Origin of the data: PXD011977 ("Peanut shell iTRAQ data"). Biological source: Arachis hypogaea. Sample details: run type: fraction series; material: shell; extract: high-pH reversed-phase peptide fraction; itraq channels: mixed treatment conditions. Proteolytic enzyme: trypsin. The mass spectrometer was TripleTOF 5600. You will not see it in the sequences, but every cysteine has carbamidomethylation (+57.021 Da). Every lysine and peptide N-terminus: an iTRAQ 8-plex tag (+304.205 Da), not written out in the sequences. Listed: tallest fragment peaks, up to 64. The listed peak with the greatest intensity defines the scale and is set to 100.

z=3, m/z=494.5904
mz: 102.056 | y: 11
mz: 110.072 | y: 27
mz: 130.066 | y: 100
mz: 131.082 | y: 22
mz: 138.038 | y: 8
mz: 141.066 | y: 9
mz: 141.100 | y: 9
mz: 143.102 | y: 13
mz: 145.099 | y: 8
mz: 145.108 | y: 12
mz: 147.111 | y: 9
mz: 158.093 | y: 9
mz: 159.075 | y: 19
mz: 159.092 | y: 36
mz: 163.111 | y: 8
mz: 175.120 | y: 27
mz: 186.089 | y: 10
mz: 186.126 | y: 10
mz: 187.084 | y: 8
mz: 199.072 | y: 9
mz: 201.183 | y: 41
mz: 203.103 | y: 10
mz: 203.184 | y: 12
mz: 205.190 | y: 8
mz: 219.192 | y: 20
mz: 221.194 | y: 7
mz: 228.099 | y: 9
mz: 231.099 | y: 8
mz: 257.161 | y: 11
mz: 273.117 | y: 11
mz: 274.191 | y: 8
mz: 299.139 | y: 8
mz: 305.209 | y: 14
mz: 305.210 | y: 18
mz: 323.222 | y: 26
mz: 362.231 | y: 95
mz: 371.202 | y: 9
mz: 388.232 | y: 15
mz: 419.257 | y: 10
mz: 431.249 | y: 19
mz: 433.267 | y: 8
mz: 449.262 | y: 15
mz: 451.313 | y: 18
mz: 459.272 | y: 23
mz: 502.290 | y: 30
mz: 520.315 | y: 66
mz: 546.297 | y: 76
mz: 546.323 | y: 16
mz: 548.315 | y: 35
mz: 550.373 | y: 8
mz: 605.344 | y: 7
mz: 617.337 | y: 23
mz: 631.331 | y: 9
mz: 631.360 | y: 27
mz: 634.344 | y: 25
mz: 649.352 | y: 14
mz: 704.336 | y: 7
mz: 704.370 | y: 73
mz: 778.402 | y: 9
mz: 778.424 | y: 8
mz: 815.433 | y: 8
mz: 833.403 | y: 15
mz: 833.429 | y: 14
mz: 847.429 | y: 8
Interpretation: GWTESASANVR - 0.99
PTMs: only the fixed ones | Calculated monoisotopic mass: 1480.7577 Da | Observed mass: 1480.749 Da | Residues whose order the peaks leave open: none
Peaks accounted for: 102.056: immonium E | 131.082: internal SA-CO | 141.066: internal SA-H2O | 158.093: y1-NH3 | 159.075: internal SA | 159.092: immonium W | 175.120: y1 | 186.089: internal AN | 203.103: internal TE-CO | 231.099: internal TE | 257.161: y2-NH3 | 273.117: internal SAN | 274.191: y2 | 305.210: intact tag | 362.231: b1 | 371.202: y3-NH3 | 388.232: y3 | 459.272: y4 | 520.315: a2 | 546.297: y5 | 548.315: b2 | 617.337: y6 | 631.360: b3-H2O | 649.352: b3 | 704.370: y7 | 778.402: b4 | 833.403: y8 | 847.429: b5-H2O